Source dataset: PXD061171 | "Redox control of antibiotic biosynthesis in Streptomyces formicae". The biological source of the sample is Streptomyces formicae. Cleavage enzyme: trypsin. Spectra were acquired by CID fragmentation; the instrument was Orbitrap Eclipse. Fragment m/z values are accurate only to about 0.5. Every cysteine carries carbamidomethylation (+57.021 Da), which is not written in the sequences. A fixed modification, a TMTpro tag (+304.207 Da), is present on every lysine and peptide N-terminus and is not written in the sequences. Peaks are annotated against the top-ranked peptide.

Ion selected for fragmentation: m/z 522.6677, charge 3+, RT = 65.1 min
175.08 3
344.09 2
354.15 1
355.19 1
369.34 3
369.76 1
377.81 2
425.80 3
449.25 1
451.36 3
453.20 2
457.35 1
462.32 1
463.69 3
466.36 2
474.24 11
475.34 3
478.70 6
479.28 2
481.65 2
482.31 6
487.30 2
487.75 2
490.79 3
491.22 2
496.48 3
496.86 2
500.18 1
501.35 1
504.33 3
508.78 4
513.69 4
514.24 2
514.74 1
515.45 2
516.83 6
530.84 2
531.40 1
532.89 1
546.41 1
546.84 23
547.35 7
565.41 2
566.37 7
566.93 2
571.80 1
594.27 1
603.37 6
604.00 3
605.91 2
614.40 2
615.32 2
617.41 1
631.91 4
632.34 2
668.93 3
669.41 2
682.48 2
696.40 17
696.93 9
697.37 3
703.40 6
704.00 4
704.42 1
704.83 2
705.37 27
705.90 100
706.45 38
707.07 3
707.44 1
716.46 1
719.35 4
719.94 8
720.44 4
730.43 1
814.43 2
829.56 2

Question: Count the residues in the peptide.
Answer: 8 residues long.

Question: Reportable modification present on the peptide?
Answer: No reportable modification.

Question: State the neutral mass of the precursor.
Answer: Applying (m/z − 1.00728) × 3 yields 1564.981 Da.

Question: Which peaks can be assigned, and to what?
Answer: 175.08 is y1 +R | 474.24 is y4 +IGE | 546.84 is b4++ | 631.91 is b6++ +IG | 696.40 is b7++ +E | 475.34 is y4 isotope

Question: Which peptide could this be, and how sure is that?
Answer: {"KLIEIGER": 0.99}

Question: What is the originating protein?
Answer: Forsythia cell detaching factor protein (KY5_6874c, A0A291QJY9), residues 520 to 527.

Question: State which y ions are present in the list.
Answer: y1 and y4.

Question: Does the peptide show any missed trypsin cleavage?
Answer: 1; cleavage was missed after K1.

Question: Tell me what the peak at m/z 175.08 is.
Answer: m/z 175.08 corresponds to y1, i.e. the last residue (R), charge 1+.